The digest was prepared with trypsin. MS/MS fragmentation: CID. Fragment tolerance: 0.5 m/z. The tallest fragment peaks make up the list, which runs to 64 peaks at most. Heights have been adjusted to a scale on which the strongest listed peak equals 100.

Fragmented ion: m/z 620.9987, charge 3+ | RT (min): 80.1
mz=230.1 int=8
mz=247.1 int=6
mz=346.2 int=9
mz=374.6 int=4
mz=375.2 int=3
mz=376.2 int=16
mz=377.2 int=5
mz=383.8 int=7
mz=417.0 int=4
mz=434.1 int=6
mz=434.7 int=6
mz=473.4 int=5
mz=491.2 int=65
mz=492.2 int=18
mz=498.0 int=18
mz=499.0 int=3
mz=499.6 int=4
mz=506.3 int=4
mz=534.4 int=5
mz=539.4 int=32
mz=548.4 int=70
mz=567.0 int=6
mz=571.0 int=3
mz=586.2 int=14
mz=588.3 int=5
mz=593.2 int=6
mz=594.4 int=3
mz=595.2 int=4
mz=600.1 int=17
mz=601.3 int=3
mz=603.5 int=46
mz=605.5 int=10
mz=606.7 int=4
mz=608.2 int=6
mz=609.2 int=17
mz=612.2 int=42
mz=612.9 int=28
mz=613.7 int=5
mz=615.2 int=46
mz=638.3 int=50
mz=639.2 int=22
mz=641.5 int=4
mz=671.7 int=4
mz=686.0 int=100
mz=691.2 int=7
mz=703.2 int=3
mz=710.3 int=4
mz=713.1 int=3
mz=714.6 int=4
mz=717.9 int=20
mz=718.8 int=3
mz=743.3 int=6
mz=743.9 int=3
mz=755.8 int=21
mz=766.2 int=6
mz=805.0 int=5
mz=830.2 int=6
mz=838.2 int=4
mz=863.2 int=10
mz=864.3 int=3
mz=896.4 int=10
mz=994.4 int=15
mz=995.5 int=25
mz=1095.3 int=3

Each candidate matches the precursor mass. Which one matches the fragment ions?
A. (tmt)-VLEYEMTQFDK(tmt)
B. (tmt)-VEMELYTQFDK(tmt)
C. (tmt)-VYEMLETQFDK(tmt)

A, (tmt)-VLEYEMTQFDK(tmt).

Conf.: 0.99
Peak annotations:
* 686.0 = b9(2+)
* 548.4 = b7(2+)
* 491.2 = y2
* 638.3 = y3
* 615.2 = p-H2O(3+)
* 603.5 = b8-H2O(2+)
* 612.2 = b8(2+)
* 539.4 = b7-H2O(2+)
* 639.2 = y3 M+1
* 492.2 = y2 M+1
* 498.0 = b6(2+)
* 376.2 = y1
* 994.4 = b6
* 863.2 = b5
* 434.1 = y5(2+)
* 743.3 = b10(2+)
* 377.2 = y1 M+1
* 710.3 = y9(2+)
* 499.6 = y6(2+)
* 864.3 = b5 M+1